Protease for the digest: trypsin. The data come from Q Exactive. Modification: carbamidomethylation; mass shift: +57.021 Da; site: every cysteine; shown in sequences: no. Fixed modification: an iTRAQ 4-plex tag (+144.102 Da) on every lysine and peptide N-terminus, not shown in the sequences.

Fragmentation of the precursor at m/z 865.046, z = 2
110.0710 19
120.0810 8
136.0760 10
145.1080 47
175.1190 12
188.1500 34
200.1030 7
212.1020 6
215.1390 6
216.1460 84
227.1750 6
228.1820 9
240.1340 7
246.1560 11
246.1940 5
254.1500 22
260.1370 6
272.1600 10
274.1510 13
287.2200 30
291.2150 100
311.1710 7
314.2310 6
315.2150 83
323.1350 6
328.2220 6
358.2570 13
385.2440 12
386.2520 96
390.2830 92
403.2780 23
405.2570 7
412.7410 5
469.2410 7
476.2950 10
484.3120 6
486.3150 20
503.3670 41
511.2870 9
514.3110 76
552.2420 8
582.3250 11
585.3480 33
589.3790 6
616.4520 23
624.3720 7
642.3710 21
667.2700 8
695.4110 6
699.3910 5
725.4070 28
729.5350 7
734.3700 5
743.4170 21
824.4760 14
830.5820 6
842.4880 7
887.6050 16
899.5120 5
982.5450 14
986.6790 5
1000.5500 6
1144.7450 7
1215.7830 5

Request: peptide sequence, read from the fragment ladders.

The precursor m/z of 865.046 at charge 2+ translates to a neutral mass of 1728.077 Da.

The y series goes from the C-terminus, and its starting value is water plus a proton (19.018):
y1 291.2150: +272.1972 = K(+144.10)
y2 390.2830: +99.0680 = V
y3 503.3670: +113.0840 = L/I
y4 616.4520: +113.0850 = L/I
y5 729.5350: +113.0830 = L/I
y6 830.5820: +101.0470 = T
y7 887.6050: +57.0230 = G
y8 986.6790: +99.0740 = V
y10 1144.7450: +158.0660 = tentatively A + S, or G + T, order unknown
y11 1215.7830: +71.0380 = A
Delta mass, final y ion to intact peptide (MH+): 513.30 = a gap of unknown composition

Starting from a proton (1.007), the b series reads from the N-terminus:
b1 216.1460: +215.1387 = A with the terminal +144.10
b2 315.2150: +99.0690 = V
b3 386.2520: +71.0370 = A
b4 514.3110: +128.0590 = Q
b5 585.3480: +71.0370 = A
b6 642.3710: +57.0230 = G
b7 743.4170: +101.0460 = T
b8 842.4880: +99.0710 = V
b9 899.5120: +57.0240 = G
b10 1000.5500: +101.0380 = T

AVAQAGTVGTLLIVK matches; calculated mass 1728.075 Da. Note that the steps do not separate L from I.

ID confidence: confident
Labelled peaks: 291.22 (y1), 390.28 (y2), 503.37 (y3), 616.45 (y4), 729.54 (y5), 830.58 (y6), 887.61 (y7), 986.68 (y8), 1144.75 (y10), 1215.78 (y11), 216.15 (b1), 315.22 (b2), 386.25 (b3), 514.31 (b4), 585.35 (b5), 642.37 (b6), 743.42 (b7), 842.49 (b8), 899.51 (b9), 1000.55 (b10), 725.41 (b7-H2O), 824.48 (b8-H2O), 982.55 (b10-H2O), 188.15 (a1), 287.22 (a2), 358.26 (a3), 486.32 (a4), 200.10 (int AQ), 215.14 (int TL), 227.18 (int LL), 254.15 (int GTL-H2O), 272.16 (int GTL), 328.22 (int TLL), 385.24 (int GTLL), 145.11 (intact tag)